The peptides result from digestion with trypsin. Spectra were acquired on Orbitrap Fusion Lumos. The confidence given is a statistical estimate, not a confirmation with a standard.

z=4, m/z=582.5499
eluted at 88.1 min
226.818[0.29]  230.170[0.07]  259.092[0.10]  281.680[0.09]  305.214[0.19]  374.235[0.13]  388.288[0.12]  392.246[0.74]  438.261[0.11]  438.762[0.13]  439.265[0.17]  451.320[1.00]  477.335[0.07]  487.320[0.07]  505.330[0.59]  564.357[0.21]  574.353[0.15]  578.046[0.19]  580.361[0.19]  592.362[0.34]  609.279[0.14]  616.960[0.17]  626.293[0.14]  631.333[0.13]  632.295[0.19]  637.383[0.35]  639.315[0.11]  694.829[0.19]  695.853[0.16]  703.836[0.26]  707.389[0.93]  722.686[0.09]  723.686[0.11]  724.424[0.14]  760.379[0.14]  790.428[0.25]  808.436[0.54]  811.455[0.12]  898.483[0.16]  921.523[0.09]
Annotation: 281.680 (y2-18^2), 305.214 (whole tag), 392.246 (b1), 451.320 (y1), 477.335 (a2), 487.320 (b2-18), 505.330 (b2), 574.353 (b3-18), 578.046 (prec-18^4), 580.361 (y2), 592.362 (b3), 637.383 (y3), 639.315 (y9^2), 694.829 (y10-18^2), 703.836 (y10^2), 707.389 (b4), 760.379 (y11^2), 790.428 (b5-18), 808.436 (b5), 811.455 (y5), 898.483 (y6), 921.523 (b6)
First choice: [+304.2071]-SLSDTLEEVLSSSGEK[+304.2071] + a calcium ion in place of two protons (+37.947 Da) (site open), probability 0.90